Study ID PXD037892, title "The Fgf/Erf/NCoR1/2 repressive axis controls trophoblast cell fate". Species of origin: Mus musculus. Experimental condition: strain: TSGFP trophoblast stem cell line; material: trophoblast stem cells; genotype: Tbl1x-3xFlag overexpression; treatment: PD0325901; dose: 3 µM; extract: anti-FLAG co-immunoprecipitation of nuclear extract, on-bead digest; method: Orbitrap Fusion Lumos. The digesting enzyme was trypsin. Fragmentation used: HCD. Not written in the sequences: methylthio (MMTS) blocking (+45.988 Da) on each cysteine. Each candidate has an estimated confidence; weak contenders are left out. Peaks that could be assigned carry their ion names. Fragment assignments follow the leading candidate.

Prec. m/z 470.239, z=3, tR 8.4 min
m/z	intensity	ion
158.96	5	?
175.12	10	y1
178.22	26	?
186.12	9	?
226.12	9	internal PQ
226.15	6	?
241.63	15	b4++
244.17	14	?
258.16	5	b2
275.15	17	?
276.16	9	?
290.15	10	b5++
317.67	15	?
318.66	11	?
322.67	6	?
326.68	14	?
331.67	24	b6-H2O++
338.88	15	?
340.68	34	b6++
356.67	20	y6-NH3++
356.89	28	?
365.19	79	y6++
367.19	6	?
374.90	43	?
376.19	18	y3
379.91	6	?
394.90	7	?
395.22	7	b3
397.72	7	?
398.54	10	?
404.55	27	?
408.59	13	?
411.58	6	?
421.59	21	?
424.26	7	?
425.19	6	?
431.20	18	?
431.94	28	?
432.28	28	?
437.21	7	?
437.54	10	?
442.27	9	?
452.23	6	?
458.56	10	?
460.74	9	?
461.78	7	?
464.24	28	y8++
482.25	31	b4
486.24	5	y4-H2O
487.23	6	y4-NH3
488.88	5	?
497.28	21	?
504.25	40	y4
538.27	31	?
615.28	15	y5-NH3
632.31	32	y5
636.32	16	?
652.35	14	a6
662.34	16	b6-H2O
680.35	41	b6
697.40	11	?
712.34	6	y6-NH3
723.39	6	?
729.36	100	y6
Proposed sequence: TRHSPTPQQSNR (99%)
Molecular formula: C56H93N23O20
Theoretical neutral mass: 1407.6967 Da
Intensity explained: 51%
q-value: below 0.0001
Organism: Mus musculus